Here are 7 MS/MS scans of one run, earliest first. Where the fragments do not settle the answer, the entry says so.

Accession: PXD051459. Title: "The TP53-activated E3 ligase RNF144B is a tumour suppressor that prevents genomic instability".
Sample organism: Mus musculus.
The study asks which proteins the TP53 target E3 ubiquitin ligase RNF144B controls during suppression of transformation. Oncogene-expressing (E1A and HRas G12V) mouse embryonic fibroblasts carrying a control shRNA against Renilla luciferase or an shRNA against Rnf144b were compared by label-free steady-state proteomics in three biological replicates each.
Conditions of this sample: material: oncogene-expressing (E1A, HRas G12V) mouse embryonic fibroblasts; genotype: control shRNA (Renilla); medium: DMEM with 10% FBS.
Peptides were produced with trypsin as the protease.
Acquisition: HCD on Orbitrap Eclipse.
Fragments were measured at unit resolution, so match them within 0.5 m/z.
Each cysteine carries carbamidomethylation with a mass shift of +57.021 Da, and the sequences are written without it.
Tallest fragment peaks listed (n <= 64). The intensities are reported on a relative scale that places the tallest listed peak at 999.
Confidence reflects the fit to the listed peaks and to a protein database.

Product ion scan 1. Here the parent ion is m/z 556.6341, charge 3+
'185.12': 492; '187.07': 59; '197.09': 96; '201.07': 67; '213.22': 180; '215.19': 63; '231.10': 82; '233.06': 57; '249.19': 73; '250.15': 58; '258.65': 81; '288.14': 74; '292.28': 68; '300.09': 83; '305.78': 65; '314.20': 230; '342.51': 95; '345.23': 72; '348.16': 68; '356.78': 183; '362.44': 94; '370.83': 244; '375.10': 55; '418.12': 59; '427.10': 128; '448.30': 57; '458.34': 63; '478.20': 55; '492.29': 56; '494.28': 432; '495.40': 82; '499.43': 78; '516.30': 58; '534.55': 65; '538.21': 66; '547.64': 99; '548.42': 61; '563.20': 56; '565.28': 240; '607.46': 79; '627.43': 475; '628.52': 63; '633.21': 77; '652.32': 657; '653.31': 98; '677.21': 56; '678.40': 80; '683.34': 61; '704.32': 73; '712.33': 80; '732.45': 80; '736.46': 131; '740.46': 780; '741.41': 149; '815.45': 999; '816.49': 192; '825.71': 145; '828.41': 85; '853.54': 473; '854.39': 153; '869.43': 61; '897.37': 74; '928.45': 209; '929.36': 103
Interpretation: VRDQQLIYSAGVYR (prob. 99%)
PTMs: none; Chemical formula: C74H118N22O22; Calculated mass: 1666.8791 Da; Protein's organism: Mus musculus
Identified fragments:
'185.12': 492 = none; '187.07': 59 = none; '197.09': 96 = none; '201.07': 67 = none; '213.22': 180 = none; '215.19': 63 = none; '231.10': 82 = none; '233.06': 57 = none; '249.19': 73 = none; '250.15': 58 = none; '258.65': 81 = none; '288.14': 74 = none; '292.28': 68 = none; '300.09': 83 = none; '305.78': 65 = none; '314.20': 230 = b5++; '342.51': 95 = none; '345.23': 72 = none; '348.16': 68 = none; '356.78': 183 = none; '362.44': 94 = none; '370.83': 244 = b6++; '375.10': 55 = none; '418.12': 59 = none; '427.10': 128 = none; '448.30': 57 = none; '458.34': 63 = none; '478.20': 55 = none; '492.29': 56 = none; '494.28': 432 = y4; '495.40': 82 = y4 isotope; '499.43': 78 = none; '516.30': 58 = none; '534.55': 65 = none; '538.21': 66 = none; '547.64': 99 = none; '548.42': 61 = none; '563.20': 56 = none; '565.28': 240 = y5; '607.46': 79 = none; '627.43': 475 = b5; '628.52': 63 = b5 isotope; '633.21': 77 = none; '652.32': 657 = y6; '653.31': 98 = y6 isotope; '677.21': 56 = none; '678.40': 80 = none; '683.34': 61 = none; '704.32': 73 = none; '712.33': 80 = none; '732.45': 80 = none; '736.46': 131 = none; '740.46': 780 = b6; '741.41': 149 = b6 isotope; '815.45': 999 = y7; '816.49': 192 = y7 isotope; '825.71': 145 = none; '828.41': 85 = none; '853.54': 473 = b7; '854.39': 153 = b7 isotope; '869.43': 61 = none; '897.37': 74 = none; '928.45': 209 = y8; '929.36': 103 = y8 isotope

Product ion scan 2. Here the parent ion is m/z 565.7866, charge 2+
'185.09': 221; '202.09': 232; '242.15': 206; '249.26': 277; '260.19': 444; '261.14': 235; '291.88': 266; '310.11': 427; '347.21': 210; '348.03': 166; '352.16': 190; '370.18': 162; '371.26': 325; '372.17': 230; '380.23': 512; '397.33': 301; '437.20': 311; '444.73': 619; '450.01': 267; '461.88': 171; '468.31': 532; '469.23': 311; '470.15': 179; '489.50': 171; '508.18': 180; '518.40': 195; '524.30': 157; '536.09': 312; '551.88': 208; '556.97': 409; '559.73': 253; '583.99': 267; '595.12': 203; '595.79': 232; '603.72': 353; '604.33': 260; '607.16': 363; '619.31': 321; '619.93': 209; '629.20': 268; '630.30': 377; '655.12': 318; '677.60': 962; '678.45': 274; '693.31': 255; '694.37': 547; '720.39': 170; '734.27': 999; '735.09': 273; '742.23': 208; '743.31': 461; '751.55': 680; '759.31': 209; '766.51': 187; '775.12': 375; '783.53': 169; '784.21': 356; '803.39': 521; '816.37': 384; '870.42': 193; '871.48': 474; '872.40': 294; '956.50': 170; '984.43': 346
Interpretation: [-17.0265]-QMHGVAITYK (prob. 99%)
PTMs: cyclisation to pyroglutamate on the N-terminus; Chemical formula: C51H79N13O14S; Calculated mass: 1129.5590 Da; Protein's organism: Mus musculus
Identified fragments:
'185.09': 221 = none; '202.09': 232 = none; '242.15': 206 = none; '249.26': 277 = none; '260.19': 444 = none; '261.14': 235 = none; '291.88': 266 = none; '310.11': 427 = y2; '347.21': 210 = none; '348.03': 166 = none; '352.16': 190 = a3; '370.18': 162 = none; '371.26': 325 = none; '372.17': 230 = none; '380.23': 512 = b3; '397.33': 301 = none; '437.20': 311 = b4; '444.73': 619 = y8++; '450.01': 267 = none; '461.88': 171 = none; '468.31': 532 = none; '469.23': 311 = none; '470.15': 179 = none; '489.50': 171 = none; '508.18': 180 = none; '518.40': 195 = none; '524.30': 157 = y4; '536.09': 312 = b5; '551.88': 208 = none; '556.97': 409 = prec-H2O++; '559.73': 253 = none; '583.99': 267 = none; '595.12': 203 = y5; '595.79': 232 = none; '603.72': 353 = none; '604.33': 260 = none; '607.16': 363 = b6; '619.31': 321 = none; '619.93': 209 = none; '629.20': 268 = none; '630.30': 377 = none; '655.12': 318 = none; '677.60': 962 = none; '678.45': 274 = none; '693.31': 255 = none; '694.37': 547 = y6; '720.39': 170 = b7; '734.27': 999 = none; '735.09': 273 = none; '742.23': 208 = none; '743.31': 461 = none; '751.55': 680 = y7; '759.31': 209 = none; '766.51': 187 = none; '775.12': 375 = none; '783.53': 169 = none; '784.21': 356 = none; '803.39': 521 = b8-H2O; '816.37': 384 = none; '870.42': 193 = y8-H2O; '871.48': 474 = none; '872.40': 294 = none; '956.50': 170 = none; '984.43': 346 = b9

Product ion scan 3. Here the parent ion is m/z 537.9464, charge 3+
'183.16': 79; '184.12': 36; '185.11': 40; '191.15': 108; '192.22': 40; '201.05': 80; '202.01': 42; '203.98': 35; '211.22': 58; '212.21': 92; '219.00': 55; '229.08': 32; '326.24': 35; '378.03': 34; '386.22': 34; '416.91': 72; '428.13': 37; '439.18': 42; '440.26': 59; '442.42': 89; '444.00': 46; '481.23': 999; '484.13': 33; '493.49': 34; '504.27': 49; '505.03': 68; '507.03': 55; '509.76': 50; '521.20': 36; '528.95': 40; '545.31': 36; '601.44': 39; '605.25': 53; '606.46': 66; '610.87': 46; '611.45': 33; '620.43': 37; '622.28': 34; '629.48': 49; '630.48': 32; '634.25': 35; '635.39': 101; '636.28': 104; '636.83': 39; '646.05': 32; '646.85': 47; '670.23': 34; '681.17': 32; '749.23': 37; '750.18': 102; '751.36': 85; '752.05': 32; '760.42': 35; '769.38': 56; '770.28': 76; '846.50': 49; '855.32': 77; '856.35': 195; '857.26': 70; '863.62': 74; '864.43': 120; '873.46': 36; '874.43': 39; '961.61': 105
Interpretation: GEPGVPGGPGPVGPPGQR (prob. 90%)
PTMs: none; Chemical formula: C70H110N22O22; Calculated mass: 1610.8165 Da; Protein's organism: Mus musculus
Identified fragments:
'183.16': 79 = none; '184.12': 36 = none; '185.11': 40 = none; '191.15': 108 = none; '192.22': 40 = none; '201.05': 80 = none; '202.01': 42 = none; '203.98': 35 = none; '211.22': 58 = none; '212.21': 92 = none; '219.00': 55 = none; '229.08': 32 = none; '326.24': 35 = none; '378.03': 34 = none; '386.22': 34 = none; '416.91': 72 = none; '428.13': 37 = none; '439.18': 42 = none; '440.26': 59 = none; '442.42': 89 = none; '444.00': 46 = none; '481.23': 999 = y10++; '484.13': 33 = none; '493.49': 34 = none; '504.27': 49 = none; '505.03': 68 = none; '507.03': 55 = none; '509.76': 50 = none; '521.20': 36 = none; '528.95': 40 = none; '545.31': 36 = none; '601.44': 39 = none; '605.25': 53 = none; '606.46': 66 = none; '610.87': 46 = none; '611.45': 33 = y6; '620.43': 37 = none; '622.28': 34 = none; '629.48': 49 = none; '630.48': 32 = none; '634.25': 35 = none; '635.39': 101 = none; '636.28': 104 = y14++; '636.83': 39 = none; '646.05': 32 = none; '646.85': 47 = none; '670.23': 34 = none; '681.17': 32 = none; '749.23': 37 = none; '750.18': 102 = none; '751.36': 85 = none; '752.05': 32 = none; '760.42': 35 = none; '769.38': 56 = none; '770.28': 76 = none; '846.50': 49 = none; '855.32': 77 = none; '856.35': 195 = none; '857.26': 70 = none; '863.62': 74 = none; '864.43': 120 = y9; '873.46': 36 = none; '874.43': 39 = none; '961.61': 105 = y10

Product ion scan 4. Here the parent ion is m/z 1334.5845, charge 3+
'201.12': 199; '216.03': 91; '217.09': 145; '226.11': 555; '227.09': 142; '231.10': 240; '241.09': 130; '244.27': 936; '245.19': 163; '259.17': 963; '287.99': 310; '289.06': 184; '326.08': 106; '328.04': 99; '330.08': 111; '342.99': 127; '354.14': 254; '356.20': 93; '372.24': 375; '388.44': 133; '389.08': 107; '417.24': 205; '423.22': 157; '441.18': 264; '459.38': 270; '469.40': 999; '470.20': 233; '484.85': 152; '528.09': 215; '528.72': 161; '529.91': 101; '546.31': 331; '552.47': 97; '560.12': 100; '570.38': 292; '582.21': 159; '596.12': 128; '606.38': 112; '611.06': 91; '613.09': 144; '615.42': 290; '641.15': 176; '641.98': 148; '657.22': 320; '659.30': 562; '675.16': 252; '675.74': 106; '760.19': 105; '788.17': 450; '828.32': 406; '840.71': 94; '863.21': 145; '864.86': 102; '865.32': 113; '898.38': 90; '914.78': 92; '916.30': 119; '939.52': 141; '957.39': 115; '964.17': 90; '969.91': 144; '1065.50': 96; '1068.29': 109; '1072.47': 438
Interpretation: EEISEAEPGGGSSGDGRPPEESTQEMMEEEEEIPKPK (prob. 90%)
PTMs: none; Chemical formula: C163H257N43O70S2; Calculated mass: 4000.7314 Da; Protein's organism: Mus musculus
Identified fragments:
'201.12': 199 = none; '216.03': 91 = none; '217.09': 145 = none; '226.11': 555 = none; '227.09': 142 = none; '231.10': 240 = a2; '241.09': 130 = none; '244.27': 936 = y2; '245.19': 163 = none; '259.17': 963 = b2; '287.99': 310 = none; '289.06': 184 = none; '326.08': 106 = none; '328.04': 99 = none; '330.08': 111 = none; '342.99': 127 = none; '354.14': 254 = none; '356.20': 93 = none; '372.24': 375 = b3 or y3; '388.44': 133 = none; '389.08': 107 = none; '417.24': 205 = none; '423.22': 157 = none; '441.18': 264 = none; '459.38': 270 = b4; '469.40': 999 = y4; '470.20': 233 = y4 isotope; '484.85': 152 = none; '528.09': 215 = none; '528.72': 161 = none; '529.91': 101 = none; '546.31': 331 = none; '552.47': 97 = none; '560.12': 100 = none; '570.38': 292 = none; '582.21': 159 = none; '596.12': 128 = none; '606.38': 112 = none; '611.06': 91 = none; '613.09': 144 = none; '615.42': 290 = none; '641.15': 176 = none; '641.98': 148 = none; '657.22': 320 = none; '659.30': 562 = b6; '675.16': 252 = none; '675.74': 106 = none; '760.19': 105 = none; '788.17': 450 = none; '828.32': 406 = none; '840.71': 94 = none; '863.21': 145 = none; '864.86': 102 = none; '865.32': 113 = none; '898.38': 90 = none; '914.78': 92 = none; '916.30': 119 = none; '939.52': 141 = none; '957.39': 115 = none; '964.17': 90 = none; '969.91': 144 = b20++; '1065.50': 96 = none; '1068.29': 109 = none; '1072.47': 438 = y30+++

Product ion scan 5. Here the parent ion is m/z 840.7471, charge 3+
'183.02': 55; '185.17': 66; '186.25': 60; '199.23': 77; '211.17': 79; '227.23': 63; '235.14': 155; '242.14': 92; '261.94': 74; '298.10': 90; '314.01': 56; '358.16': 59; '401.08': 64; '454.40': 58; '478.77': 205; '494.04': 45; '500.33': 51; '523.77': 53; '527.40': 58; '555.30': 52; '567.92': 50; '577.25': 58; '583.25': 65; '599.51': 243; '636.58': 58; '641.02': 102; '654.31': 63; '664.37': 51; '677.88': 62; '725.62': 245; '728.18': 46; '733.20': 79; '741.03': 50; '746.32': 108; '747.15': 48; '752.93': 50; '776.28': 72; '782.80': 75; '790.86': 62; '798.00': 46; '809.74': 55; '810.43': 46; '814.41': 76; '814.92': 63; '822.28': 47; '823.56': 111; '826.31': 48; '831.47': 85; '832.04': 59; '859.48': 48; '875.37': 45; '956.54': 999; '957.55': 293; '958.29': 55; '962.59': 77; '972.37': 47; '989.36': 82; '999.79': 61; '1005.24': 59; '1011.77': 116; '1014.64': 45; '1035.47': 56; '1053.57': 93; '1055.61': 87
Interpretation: ENLHPQSSCVQGQVPIFPETPR (prob. 90%)
PTMs: only the fixed ones; Chemical formula: C109H170N32O35S; Calculated mass: 2519.2227 Da; Protein's organism: Mus musculus
Identified fragments:
'183.02': 55 = none; '185.17': 66 = none; '186.25': 60 = none; '199.23': 77 = none; '211.17': 79 = none; '227.23': 63 = none; '235.14': 155 = none; '242.14': 92 = none; '261.94': 74 = none; '298.10': 90 = none; '314.01': 56 = none; '358.16': 59 = none; '401.08': 64 = none; '454.40': 58 = none; '478.77': 205 = y8++; '494.04': 45 = none; '500.33': 51 = none; '523.77': 53 = none; '527.40': 58 = none; '555.30': 52 = none; '567.92': 50 = none; '577.25': 58 = none; '583.25': 65 = none; '599.51': 243 = y5; '636.58': 58 = none; '641.02': 102 = b11++; '654.31': 63 = none; '664.37': 51 = none; '677.88': 62 = none; '725.62': 245 = y13-H2O++; '728.18': 46 = none; '733.20': 79 = none; '741.03': 50 = none; '746.32': 108 = y6; '747.15': 48 = y6 isotope; '752.93': 50 = none; '776.28': 72 = none; '782.80': 75 = none; '790.86': 62 = none; '798.00': 46 = none; '809.74': 55 = none; '810.43': 46 = none; '814.41': 76 = y14++; '814.92': 63 = none; '822.28': 47 = none; '823.56': 111 = none; '826.31': 48 = none; '831.47': 85 = b15++; '832.04': 59 = none; '859.48': 48 = y7; '875.37': 45 = none; '956.54': 999 = y8; '957.55': 293 = y8 isotope; '958.29': 55 = none; '962.59': 77 = none; '972.37': 47 = none; '989.36': 82 = none; '999.79': 61 = none; '1005.24': 59 = none; '1011.77': 116 = none; '1014.64': 45 = none; '1035.47': 56 = b9-H2O; '1053.57': 93 = b9; '1055.61': 87 = y9

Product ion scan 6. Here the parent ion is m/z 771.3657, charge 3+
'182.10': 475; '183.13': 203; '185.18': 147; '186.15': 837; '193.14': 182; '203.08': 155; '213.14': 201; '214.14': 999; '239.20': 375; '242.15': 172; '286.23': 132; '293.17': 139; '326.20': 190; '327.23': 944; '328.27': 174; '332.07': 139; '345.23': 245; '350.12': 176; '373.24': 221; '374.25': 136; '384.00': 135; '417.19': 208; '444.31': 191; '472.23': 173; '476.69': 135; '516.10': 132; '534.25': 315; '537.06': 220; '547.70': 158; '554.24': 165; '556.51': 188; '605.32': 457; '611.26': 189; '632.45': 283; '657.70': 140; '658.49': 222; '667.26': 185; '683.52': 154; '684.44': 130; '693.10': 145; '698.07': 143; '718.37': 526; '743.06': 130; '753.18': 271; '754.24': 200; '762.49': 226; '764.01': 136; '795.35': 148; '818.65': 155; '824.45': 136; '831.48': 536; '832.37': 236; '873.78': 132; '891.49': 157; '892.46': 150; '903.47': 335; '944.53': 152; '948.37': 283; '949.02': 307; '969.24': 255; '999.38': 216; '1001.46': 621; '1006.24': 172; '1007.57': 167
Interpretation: MGLDPACQVDIICGDHLLER (prob. 90%)
PTMs: only the fixed ones; Chemical formula: C96H158N28O32S3; Calculated mass: 2311.0759 Da; Protein's organism: Mus musculus
Identified fragments:
'182.10': 475 = none; '183.13': 203 = none; '185.18': 147 = none; '186.15': 837 = none; '193.14': 182 = none; '203.08': 155 = none; '213.14': 201 = none; '214.14': 999 = none; '239.20': 375 = none; '242.15': 172 = none; '286.23': 132 = none; '293.17': 139 = none; '326.20': 190 = none; '327.23': 944 = none; '328.27': 174 = none; '332.07': 139 = none; '345.23': 245 = none; '350.12': 176 = none; '373.24': 221 = none; '374.25': 136 = none; '384.00': 135 = none; '417.19': 208 = y3 or b4; '444.31': 191 = none; '472.23': 173 = none; '476.69': 135 = none; '516.10': 132 = none; '534.25': 315 = none; '537.06': 220 = none; '547.70': 158 = none; '554.24': 165 = none; '556.51': 188 = none; '605.32': 457 = none; '611.26': 189 = none; '632.45': 283 = none; '657.70': 140 = none; '658.49': 222 = none; '667.26': 185 = y5; '683.52': 154 = none; '684.44': 130 = none; '693.10': 145 = none; '698.07': 143 = none; '718.37': 526 = none; '743.06': 130 = none; '753.18': 271 = none; '754.24': 200 = none; '762.49': 226 = none; '764.01': 136 = none; '795.35': 148 = none; '818.65': 155 = none; '824.45': 136 = none; '831.48': 536 = none; '832.37': 236 = none; '873.78': 132 = none; '891.49': 157 = none; '892.46': 150 = none; '903.47': 335 = none; '944.53': 152 = none; '948.37': 283 = y16++ or b17++; '949.02': 307 = none; '969.24': 255 = none; '999.38': 216 = y8; '1001.46': 621 = none; '1006.24': 172 = y17++; '1007.57': 167 = none

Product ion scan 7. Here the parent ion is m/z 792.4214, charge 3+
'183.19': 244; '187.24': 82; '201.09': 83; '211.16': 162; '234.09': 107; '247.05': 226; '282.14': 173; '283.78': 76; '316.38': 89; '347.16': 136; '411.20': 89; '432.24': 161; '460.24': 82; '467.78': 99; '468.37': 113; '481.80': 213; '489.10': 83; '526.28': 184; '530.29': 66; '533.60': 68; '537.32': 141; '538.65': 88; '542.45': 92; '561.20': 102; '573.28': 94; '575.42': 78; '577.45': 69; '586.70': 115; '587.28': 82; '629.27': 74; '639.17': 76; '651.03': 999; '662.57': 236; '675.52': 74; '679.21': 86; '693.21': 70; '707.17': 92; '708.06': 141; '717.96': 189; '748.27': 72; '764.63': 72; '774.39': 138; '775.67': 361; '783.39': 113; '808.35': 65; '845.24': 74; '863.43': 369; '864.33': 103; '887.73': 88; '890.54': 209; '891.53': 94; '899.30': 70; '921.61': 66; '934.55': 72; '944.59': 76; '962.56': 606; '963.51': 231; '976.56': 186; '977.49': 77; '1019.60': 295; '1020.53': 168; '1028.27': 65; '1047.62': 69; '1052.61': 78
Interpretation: LTLSYDLKTYLTNTPNATAFK (prob. 65%); alternatively something else (prob. 35%)
Identified fragments:
'183.19': 244 = y3++; '187.24': 82 = a2; '201.09': 83 = none; '211.16': 162 = none; '234.09': 107 = none; '247.05': 226 = none; '282.14': 173 = none; '283.78': 76 = none; '316.38': 89 = none; '347.16': 136 = y3-H2O or b6++; '411.20': 89 = none; '432.24': 161 = none; '460.24': 82 = none; '467.78': 99 = b8++; '468.37': 113 = none; '481.80': 213 = none; '489.10': 83 = none; '526.28': 184 = none; '530.29': 66 = none; '533.60': 68 = none; '537.32': 141 = y5; '538.65': 88 = none; '542.45': 92 = none; '561.20': 102 = none; '573.28': 94 = none; '575.42': 78 = none; '577.45': 69 = none; '586.70': 115 = none; '587.28': 82 = none; '629.27': 74 = none; '639.17': 76 = none; '651.03': 999 = y6; '662.57': 236 = none; '675.52': 74 = none; '679.21': 86 = none; '693.21': 70 = b6; '707.17': 92 = b12++; '708.06': 141 = none; '717.96': 189 = none; '748.27': 72 = y7; '764.63': 72 = none; '774.39': 138 = none; '775.67': 361 = none; '783.39': 113 = none; '808.35': 65 = none; '845.24': 74 = none; '863.43': 369 = b15++; '864.33': 103 = none; '887.73': 88 = none; '890.54': 209 = none; '891.53': 94 = none; '899.30': 70 = none; '921.61': 66 = none; '934.55': 72 = b8; '944.59': 76 = none; '962.56': 606 = none; '963.51': 231 = none; '976.56': 186 = none; '977.49': 77 = none; '1019.60': 295 = none; '1020.53': 168 = none; '1028.27': 65 = none; '1047.62': 69 = y10-NH3; '1052.61': 78 = none